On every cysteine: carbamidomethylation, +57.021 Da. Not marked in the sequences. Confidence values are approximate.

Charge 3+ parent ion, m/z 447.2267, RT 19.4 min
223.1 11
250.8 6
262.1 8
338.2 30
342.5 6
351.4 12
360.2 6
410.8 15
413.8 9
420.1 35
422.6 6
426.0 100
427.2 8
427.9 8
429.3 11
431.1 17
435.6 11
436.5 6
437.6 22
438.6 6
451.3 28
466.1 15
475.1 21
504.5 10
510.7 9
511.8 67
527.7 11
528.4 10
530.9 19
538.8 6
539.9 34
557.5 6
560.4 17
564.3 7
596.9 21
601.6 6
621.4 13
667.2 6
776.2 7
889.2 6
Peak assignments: y9^2 539.9; y2 338.2; y3 451.3; y8^2 475.1; y10^2 596.9; y9-18^2 530.9; y7^2 410.8; y5 621.4; b6-18^2 351.4; b2 262.1; b7 776.2; y4 564.3
Candidates: {"M[Oxidation]NEEKAGLLYR": 0.99}
Mods: oxidation on M1
Formula: C57H94N16O19S
Theoretical neutral mass: 1338.6602 Da
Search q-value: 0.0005
From protein: Phosphoserine aminotransferase (serC, A0A2T5IN74)
Position in protein: 264-274
Species: Trichococcus patagoniensis
Observed mass: 1338.658 Da

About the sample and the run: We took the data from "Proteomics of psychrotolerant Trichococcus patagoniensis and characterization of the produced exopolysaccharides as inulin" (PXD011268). The material is from Trichococcus patagoniensis. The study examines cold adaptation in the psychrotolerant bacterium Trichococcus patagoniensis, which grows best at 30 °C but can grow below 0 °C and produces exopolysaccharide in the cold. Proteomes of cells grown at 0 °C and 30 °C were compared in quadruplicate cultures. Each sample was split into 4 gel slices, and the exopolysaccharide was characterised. Experimental condition: strain: DSM 18806T; material: cells; treatment: growth at 30 °C; extract: French press lysate, in-gel tryptic digest; fraction: gel slice b. Digestion enzyme: trypsin. The fragmentation method was CID, and the measurements were made on LTQ Orbitrap. Fragment m/z values are accurate only to about 0.5.